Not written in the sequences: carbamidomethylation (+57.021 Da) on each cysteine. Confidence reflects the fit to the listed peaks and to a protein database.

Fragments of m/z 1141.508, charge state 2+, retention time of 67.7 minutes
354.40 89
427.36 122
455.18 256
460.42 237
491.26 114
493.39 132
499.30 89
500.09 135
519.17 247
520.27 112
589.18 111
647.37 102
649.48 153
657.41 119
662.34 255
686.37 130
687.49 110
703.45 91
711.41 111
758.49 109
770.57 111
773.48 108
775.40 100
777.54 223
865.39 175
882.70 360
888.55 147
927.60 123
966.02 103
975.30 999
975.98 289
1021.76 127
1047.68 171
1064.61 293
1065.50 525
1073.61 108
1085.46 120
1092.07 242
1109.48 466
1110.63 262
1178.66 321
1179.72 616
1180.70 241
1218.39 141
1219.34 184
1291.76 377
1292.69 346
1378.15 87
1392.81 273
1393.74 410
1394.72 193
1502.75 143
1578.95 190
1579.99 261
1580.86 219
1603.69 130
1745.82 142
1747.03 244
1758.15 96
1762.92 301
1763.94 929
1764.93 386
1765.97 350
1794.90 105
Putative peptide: GM(ox)GAWPSWTLNCQN(deam)SDTLAR
Conf.: tentative, 55%
Competing matches: GM(ox)GAWPSWTLN(deam)CQNSDTLAR (doubtful, 30%); GM(ox)GAWPSWTLNCQ(deam)NSDTLAR (doubtful, 5%)
The site of the modification is ambiguous.
Protein: Lysozyme like 4 (LYZL4, A0A8D1GZ77); Organism: Sus scrofa
What each peak is (first sequence):
354.40 89 unknown
427.36 122 unknown
455.18 256 unknown
460.42 237 y4
491.26 114 a5
493.39 132 unknown
499.30 89 unknown
500.09 135 unknown
519.17 247 b5
520.27 112 b5 M+1
589.18 111 unknown
647.37 102 unknown
649.48 153 unknown
657.41 119 unknown
662.34 255 y6
686.37 130 unknown
687.49 110 unknown
703.45 91 b7
711.41 111 unknown
758.49 109 unknown
770.57 111 unknown
773.48 108 unknown
775.40 100 unknown
777.54 223 y7
865.39 175 unknown
882.70 360 y15^2
888.55 147 y8-NH3
927.60 123 unknown
966.02 103 unknown
975.30 999 y16^2
975.98 289 unknown
1021.76 127 unknown
1047.68 171 unknown
1064.61 293 unknown
1065.50 525 y9
1073.61 108 unknown
1085.46 120 b10-H2O
1092.07 242 unknown
1109.48 466 unknown
1110.63 262 unknown
1178.66 321 unknown
1179.72 616 y10
1180.70 241 y10 M+1
1218.39 141 unknown
1219.34 184 unknown
1291.76 377 unknown
1292.69 346 y11
1378.15 87 unknown
1392.81 273 unknown
1393.74 410 y12
1394.72 193 y12 M+1
1502.75 143 unknown
1578.95 190 unknown
1579.99 261 y13
1580.86 219 y13 M+1
1603.69 130 b14-NH3
1745.82 142 y15-H2O
1747.03 244 unknown
1758.15 96 unknown
1762.92 301 unknown
1763.94 929 y15
1764.93 386 y15 M+1
1765.97 350 unknown
1794.90 105 unknown

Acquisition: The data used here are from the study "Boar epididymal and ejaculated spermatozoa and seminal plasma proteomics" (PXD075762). The origin of the sample is Sus scrofa domesticus. The study characterises the proteomes of boar epididymal spermatozoa, ejaculated spermatozoa and seminal plasma to identify seminal plasma proteins bound to ejaculated sperm. Pooled samples from several boars were separated by SDS-PAGE into 20 gel bands each, and each band was analysed by nanoLC-MS/MS, in technical triplicate for the sperm samples. Experimental condition: strain: Pietrain; material: epididymal spermatozoa; health: mature fertile; fraction: gel band 18; extract: SDS extraction, SDS-PAGE in-gel tryptic digest. The protease used was trypsin. Mass spectrometer: LTQ Orbitrap Velos. Fragmentation method: CID. Fragment tolerance: 0.5 m/z.